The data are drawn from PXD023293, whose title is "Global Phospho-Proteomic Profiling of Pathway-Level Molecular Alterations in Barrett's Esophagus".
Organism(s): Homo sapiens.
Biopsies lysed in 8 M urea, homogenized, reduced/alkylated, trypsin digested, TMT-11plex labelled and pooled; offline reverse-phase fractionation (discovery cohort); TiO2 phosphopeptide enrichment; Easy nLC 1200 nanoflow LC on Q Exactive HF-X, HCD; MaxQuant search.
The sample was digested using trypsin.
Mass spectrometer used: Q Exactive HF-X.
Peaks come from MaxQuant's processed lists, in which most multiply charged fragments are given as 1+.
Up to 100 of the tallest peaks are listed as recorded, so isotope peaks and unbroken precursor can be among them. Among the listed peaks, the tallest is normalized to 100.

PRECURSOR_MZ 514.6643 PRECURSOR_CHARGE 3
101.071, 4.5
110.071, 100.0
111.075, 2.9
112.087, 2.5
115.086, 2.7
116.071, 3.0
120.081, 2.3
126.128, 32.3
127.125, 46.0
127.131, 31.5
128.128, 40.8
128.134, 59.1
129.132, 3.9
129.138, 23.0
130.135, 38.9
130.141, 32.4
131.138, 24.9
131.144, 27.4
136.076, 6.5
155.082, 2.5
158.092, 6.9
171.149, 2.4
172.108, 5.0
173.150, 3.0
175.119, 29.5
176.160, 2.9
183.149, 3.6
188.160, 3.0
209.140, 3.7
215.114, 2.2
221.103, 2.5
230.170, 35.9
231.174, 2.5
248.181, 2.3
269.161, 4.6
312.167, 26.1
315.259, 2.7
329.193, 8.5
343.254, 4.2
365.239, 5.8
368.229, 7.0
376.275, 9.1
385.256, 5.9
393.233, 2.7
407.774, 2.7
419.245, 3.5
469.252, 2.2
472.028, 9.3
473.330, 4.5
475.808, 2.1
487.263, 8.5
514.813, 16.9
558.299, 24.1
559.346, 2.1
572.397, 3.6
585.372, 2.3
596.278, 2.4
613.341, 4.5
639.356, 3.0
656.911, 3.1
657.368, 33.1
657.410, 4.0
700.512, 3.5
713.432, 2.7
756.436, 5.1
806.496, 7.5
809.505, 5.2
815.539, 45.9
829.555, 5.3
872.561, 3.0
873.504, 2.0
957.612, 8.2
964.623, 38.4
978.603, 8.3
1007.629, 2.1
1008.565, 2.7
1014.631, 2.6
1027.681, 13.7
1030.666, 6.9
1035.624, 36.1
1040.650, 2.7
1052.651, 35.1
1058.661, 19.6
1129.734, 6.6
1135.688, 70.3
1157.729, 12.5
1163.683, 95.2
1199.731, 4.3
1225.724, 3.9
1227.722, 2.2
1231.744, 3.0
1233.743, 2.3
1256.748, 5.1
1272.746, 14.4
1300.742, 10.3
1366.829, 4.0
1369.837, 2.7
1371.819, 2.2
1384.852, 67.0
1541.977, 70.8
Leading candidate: [TMT6plex]-IK[TMT6plex]EQTVPIR (confidence 90%)
Mods: a TMT 6/10/11-plex tag on the N-terminus and a TMT 6/10/11-plex tag on K2; Chemical formula: C64[13C]8H126N16[15N]2O18; Explained intensity: 42%; Bond coverage: 7 of 8; Species: Homo sapiens; Observed mass: 1540.971 Da; Residues whose order the peaks leave open: P7-I8
Ions assigned: y1 (175.12) | y3 (385.26) | y5 (585.37) | y6 (713.43) | y8 (1199.73) | b1 (343.25) | b2 (700.51) | b3 (829.56) | b4 (957.61) | b5 (1058.66) | b6 (1157.73) | y1-NH3 (158.09) | y3-NH3 (368.23) | b5-H2O (1040.65) | a1 (315.26) | a5 (1030.67) | a6 (1129.73) | p (1541.98) | Q immonium (101.07) | R-NH3 immonium (112.09) | whole tag (230.17) | reporter ion (126.13) | reporter ion (127.13) | reporter ion (127.13) | reporter ion (128.13) | reporter ion (128.13) | reporter ion (129.13) | reporter ion (129.14) | reporter ion (130.14) | reporter ion (130.14) | reporter ion (131.14) | reporter ion (131.14) | whole tag 13C (231.17)